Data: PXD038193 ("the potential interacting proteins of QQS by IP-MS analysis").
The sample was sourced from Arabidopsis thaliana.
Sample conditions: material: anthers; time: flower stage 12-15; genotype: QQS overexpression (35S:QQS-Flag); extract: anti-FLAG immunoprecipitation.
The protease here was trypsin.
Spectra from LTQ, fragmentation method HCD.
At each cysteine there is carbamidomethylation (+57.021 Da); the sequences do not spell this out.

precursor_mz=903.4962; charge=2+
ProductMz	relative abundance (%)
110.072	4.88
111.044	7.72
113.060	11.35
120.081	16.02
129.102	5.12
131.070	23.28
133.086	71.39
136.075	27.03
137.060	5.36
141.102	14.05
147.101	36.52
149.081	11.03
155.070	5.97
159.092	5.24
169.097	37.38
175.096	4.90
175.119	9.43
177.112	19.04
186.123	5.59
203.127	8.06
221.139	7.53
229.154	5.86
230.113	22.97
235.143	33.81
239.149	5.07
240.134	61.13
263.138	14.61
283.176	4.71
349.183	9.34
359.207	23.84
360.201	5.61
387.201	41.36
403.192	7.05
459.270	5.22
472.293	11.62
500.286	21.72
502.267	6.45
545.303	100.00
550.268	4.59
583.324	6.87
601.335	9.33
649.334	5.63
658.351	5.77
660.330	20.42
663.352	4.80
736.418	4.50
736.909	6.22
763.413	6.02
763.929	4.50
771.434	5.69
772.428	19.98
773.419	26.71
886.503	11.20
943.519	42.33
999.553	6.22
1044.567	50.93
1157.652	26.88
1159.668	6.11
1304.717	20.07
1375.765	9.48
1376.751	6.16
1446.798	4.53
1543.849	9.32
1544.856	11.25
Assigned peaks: y1 (175.119), y3 (349.183), y5 (545.303), y6 (660.330), y7 (773.419), y8 (886.503), y9 (943.519), y10 (1044.567), y11 (1157.652), y12 (1304.717), y13 (1375.765), y14 (1446.798), y15 (1543.849), y15(2+) (772.428), b2 (263.138), b5 (502.267), b6 (649.334), y15-H2O(2+) (763.413), a2 (235.143), internal PA-CO (141.102), internal PA (169.097), internal PAA (240.134), internal PAAF (387.201), internal PAAFL (500.286), internal PAAFLT (601.335), imm F (120.081), imm Y (136.075), y15 13C (1544.856)
Leading candidate: YVPAAFLTGLLDPVSSR
P(correct): 99%
PTMs: none; Molecular formula: C84H132N20O24; Calculated monoisotopic mass: 1804.9723 Da; Intensity explained: 63%; Neutral mass: 1804.978 Da